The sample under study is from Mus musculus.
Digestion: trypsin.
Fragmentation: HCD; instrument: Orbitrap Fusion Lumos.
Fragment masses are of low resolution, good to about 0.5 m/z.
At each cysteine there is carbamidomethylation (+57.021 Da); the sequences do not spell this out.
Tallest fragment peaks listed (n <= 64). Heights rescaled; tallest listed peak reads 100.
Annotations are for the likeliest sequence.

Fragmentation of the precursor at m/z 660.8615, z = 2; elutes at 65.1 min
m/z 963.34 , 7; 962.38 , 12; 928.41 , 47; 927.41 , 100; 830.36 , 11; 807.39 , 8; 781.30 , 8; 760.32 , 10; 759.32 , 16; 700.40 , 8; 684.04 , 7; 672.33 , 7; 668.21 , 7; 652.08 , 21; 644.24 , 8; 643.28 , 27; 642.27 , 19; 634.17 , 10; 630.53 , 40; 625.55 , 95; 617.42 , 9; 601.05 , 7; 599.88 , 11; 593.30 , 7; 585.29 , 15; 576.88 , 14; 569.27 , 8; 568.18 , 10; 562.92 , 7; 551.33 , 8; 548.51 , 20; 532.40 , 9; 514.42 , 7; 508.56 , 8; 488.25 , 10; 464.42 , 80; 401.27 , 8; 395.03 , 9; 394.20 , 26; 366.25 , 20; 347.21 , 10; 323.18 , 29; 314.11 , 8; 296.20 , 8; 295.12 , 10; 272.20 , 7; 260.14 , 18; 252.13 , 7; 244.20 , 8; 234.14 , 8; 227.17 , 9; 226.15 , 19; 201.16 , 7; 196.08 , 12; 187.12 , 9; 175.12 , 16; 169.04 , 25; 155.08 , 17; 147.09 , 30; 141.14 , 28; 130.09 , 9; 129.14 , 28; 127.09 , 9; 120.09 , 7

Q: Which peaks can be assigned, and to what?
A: [(129.14, "y(1)-H2O"), (141.14, "a(2)"), (147.09, "y(1)"), (169.04, "b(2)"), (226.15, "b(3)"), (260.14, "y(2)"), (295.12, "a(4)"), (323.18, "b(4)"), (366.25, "a(5)"), (394.20, "b(5)"), (395.03, "b(5) isotope"), (464.42, "y(9)^2+"), (488.25, "y(4)"), (548.51, "y(11)^2+"), (576.88, "y(12)^2+"), (585.29, "y(5)"), (625.55, "y(13)^2+"), (652.08, "p-H2O^2+"), (672.33, "y(6)"), (759.32, "y(7)"), (760.32, "y(7) isotope"), (830.36, "y(8)"), (927.41, "y(9)"), (928.41, "y(9) isotope"), (962.38, "b(11)"), (963.34, "b(11) isotope")]

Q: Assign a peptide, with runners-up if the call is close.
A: APGPAPASSPEVLK 0.99

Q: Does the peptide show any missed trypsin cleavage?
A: None were missed.

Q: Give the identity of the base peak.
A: The ion observed at m/z 927.41 is y(9). It represents the last 9 residues (PASSPEVLK), charge 1+.

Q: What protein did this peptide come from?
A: SPOC domain-containing protein 1 (Spocd1, B1ASB6), residues 646 to 659.